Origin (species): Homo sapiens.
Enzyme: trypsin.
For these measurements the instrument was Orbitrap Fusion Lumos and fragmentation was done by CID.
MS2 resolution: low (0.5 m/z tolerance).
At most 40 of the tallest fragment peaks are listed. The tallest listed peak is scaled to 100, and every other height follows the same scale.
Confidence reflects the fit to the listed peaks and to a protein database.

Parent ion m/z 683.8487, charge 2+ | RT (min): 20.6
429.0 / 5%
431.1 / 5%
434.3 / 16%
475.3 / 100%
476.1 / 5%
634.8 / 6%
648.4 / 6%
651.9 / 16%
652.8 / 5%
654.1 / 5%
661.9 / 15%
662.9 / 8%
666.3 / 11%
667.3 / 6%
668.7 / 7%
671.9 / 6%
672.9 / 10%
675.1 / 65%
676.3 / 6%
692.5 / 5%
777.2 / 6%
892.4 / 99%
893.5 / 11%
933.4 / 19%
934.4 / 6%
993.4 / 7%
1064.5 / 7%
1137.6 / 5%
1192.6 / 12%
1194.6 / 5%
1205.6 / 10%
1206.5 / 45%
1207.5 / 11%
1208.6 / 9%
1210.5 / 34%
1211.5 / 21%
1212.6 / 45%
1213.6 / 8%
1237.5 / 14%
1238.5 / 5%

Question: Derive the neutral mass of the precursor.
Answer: 1365.683 Da, which is the difference m/z − 1.00728 multiplied by 2.

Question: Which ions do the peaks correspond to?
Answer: 475.3 (y4); 933.4 (y8); 434.3 (b1 +[TMTpro]-E); 676.3 (b3 +NQ); 892.4 (b5 +TD); 993.4 (b6 +T); 1064.5 (b7 +A); 1192.6 (b8 +Q); 648.4 (a3); 675.1 (precursor-H2O 2+); 476.1 (y4 iso1); 893.5 (b5 iso1); 934.4 (y8 iso1)

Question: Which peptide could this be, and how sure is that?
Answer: [TMTpro]-ENQTDTAQR, confident

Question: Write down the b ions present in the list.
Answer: b1, b3, b5, b6, b7 and b8.

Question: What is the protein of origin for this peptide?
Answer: Mis18-binding protein 1 (MIS18BP1, Q6P0N0), residues 511 to 519.

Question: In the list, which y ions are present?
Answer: y4 and y8.

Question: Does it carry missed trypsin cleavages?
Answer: Missed cleavages: none.